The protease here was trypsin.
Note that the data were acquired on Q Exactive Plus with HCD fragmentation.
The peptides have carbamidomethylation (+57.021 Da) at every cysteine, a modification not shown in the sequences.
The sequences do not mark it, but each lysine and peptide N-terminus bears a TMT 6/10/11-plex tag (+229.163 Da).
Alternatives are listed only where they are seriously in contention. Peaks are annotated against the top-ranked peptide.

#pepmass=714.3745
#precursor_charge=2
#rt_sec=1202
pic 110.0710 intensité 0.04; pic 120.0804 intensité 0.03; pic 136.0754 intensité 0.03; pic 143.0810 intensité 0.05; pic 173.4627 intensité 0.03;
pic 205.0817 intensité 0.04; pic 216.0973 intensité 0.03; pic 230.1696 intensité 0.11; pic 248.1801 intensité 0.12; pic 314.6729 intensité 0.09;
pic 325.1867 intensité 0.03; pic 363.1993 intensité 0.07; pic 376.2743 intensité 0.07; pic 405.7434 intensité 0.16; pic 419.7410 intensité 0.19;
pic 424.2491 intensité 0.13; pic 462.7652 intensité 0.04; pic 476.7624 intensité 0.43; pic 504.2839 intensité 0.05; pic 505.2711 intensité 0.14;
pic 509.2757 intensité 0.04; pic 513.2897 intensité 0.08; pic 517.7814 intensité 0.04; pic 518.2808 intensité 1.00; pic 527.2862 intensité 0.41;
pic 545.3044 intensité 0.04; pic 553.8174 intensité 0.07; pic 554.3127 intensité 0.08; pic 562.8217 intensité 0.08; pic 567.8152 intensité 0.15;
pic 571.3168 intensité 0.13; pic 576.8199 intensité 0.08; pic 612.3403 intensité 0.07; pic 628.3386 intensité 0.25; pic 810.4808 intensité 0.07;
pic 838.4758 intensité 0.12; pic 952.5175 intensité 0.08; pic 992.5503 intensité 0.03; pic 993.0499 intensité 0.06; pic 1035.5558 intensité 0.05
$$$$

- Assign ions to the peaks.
  205.0817 [y2 +AD]; 424.2491 [b2 +GH]; 571.3168 [b3 +F]; 628.3386 [b4 +G]; 838.4758 [b6 +PL]; 419.7410 [b6^2]; 952.5175 [b7 +N]; 476.7624 [b7^2]; 527.2862 [b8^2 +T]; 576.8199 [b9^2 +V]; 612.3403 [b10^2 +A]; 1035.5558 [b8-H2O]; 518.2808 [b8-H2O^2]; 567.8152 [b9-H2O^2]; 810.4808 [a6]; 143.0810 [int AA]; 216.0973 [int NT]; 325.1867 [int PLN]; 110.0710 [imm(H)]; 120.0804 [imm(F)]; 230.1696 [tag ion]

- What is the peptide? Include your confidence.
  * GHFGPLNTVAAD, probability 99%

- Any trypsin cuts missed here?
  Missed cleavages: none.